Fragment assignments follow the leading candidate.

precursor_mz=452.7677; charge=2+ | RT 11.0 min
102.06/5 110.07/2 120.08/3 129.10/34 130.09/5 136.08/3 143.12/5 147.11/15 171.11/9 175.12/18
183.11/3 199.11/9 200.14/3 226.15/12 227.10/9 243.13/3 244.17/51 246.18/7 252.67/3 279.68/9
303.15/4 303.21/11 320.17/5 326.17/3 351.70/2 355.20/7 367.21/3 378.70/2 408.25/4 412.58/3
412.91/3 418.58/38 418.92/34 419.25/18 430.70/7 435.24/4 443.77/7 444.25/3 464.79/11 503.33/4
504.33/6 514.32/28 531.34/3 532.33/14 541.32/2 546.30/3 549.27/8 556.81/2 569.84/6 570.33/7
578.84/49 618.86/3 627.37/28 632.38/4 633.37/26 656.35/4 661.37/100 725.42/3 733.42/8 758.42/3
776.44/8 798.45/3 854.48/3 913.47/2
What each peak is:
- b5+, 661.37
- y2+, 244.17
- y1-H2O+, 129.10
- a5+, 633.37
- y1+, 147.11
- b4+, 532.33
- y2-H2O+, 226.15
- y3-H2O+, 355.20
- a4+, 504.33
- y1-NH3+, 130.09
- imm E, 102.06
- b2+, 320.17
- b2-NH3+, 303.15
- p-NH3++, 444.25
- b6+, 758.42
- imm Y, 136.08
Interpretation: YRVIEPK
P(correct): 99%
Mods: none | Calculated mass: 903.5178 Da | Intensity explained: 42% | Bonds covered: 4 of 6 | Protein's organism: Akkermansia muciniphila | Observed mass: 903.521 Da | Order taken from the database: Y1-R2, V3-I4

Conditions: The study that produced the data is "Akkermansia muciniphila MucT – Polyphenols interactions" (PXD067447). The sample derives from Akkermansia muciniphila ATCC BAA-835. The sample: strain: MucT (ATCC BAA-835); material: cells; medium: basal medium; treatment: vehicle control; time: 21 h. Cleaved with trypsin. The peptide ions were fragmented by HCD; the mass spectrometer was Orbitrap Exploris 480.